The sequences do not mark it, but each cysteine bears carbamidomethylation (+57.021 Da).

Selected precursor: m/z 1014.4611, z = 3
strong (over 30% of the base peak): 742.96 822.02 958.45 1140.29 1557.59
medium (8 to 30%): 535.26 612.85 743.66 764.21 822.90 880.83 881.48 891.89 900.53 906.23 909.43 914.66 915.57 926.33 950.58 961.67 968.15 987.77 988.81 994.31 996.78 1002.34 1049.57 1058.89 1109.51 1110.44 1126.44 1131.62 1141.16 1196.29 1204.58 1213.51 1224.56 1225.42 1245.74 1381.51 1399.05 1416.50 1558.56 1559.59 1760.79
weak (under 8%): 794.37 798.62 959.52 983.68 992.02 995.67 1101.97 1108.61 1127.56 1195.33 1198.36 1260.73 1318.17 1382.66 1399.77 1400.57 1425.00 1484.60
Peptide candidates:
* SGDFDLQYSLSWGTPYDPQSYVSSWR (prob. 90%)
Modified residues: none | Formula: C139H189N33O45 | Calculated mass: 3040.3515 Da | Matched intensity: 54% | Order not shown by the fragments: S1-F4, L6-Q7, S9-L10, G13-T14, P15-Y16, P18-V22, S23-R26
Peaks accounted for: y12^2+ at 742.96, b14 at 1557.59, y19^2+ at 1140.29, y14^2+ at 822.02, y16^2+ at 958.45, b14 iso1 at 1558.56, y9 at 1109.51, y18^2+ at 1058.89, b11 at 1213.51, y4 at 535.26, b10 at 1126.44, y10 at 1224.56, b8 at 926.33, y18-18^2+ at 1049.57, b12-18 at 1381.51, y9 iso1 at 1110.44, b16-18^2+ at 900.53, y10^2+ at 612.85, b16^2+ or b8-17 at 909.43, b12-18 iso1 at 1382.66, b10 iso1 at 1127.56, y12 at 1484.60, b10-18 at 1108.61, y22^2+ at 1318.17, b12 at 1399.77, y21^2+ at 1260.73

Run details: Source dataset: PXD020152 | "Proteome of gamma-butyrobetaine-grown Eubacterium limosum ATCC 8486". The material is from Eubacterium limosum. Conditions of this sample: strain: ATCC 8486; genome: CP019962.1; material: cells; treatment: gamma-butyrobetaine as growth substrate; dose: 50 mM; medium: defined anaerobic low salt medium. Cleavage enzyme: trypsin. Recorded on Orbitrap Fusion. Low-resolution MS/MS; allow 0.5 m/z on fragment masses.